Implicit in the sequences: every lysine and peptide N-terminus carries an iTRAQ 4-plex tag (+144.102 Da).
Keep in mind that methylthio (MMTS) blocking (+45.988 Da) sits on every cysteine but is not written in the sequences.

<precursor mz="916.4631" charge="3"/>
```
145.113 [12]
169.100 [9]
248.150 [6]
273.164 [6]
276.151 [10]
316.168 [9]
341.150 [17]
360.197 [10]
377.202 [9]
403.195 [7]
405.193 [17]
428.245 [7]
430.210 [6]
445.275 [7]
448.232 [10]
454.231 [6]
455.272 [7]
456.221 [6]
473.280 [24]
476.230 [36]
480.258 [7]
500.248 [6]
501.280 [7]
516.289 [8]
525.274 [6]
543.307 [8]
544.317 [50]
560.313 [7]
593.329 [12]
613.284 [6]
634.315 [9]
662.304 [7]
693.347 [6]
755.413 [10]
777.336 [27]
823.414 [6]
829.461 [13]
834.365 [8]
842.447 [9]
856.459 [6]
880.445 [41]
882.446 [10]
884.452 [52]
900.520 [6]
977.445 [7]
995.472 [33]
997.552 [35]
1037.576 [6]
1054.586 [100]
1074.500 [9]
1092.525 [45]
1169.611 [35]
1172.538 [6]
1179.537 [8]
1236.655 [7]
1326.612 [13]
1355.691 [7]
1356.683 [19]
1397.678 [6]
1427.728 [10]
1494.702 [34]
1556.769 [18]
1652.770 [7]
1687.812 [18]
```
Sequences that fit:
1. QSIAPGGEIVSAPAFSPNGTELAYAR - fairly high
PTMs: only the fixed ones | Backbone bonds with an ion: 9 of 25 | Protein match: Tol-Pal system protein TolB (tolB, B7J3G8) | Observed mass: 2746.367 Da
Annotation: 884.45 = b8, 544.32 = b4, 880.45 = y8, 473.28 = b3, 593.33 = y5, 755.41 = b7, 360.20 = b2, 1074.50 = y10-NH3, 455.27 = b3-H2O, 403.20 = PAFS internal, 1236.66 = b12-H2O, 480.26 = y4, 856.46 = a8, 273.16 = b1, 500.25 = PAFSP internal

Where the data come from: The sample was taken from Acidithiobacillus ferrooxidans ATCC 53993. Conditions of this sample: strain: ATCC 53993; material: cells; itraq mix: control (114), adapted to 100 mM CdSO4 (115), 60 min shock in 75 mM CdSO4 (116). Proteins were subjected to digestion with trypsin. Data acquired on TripleTOF 5600.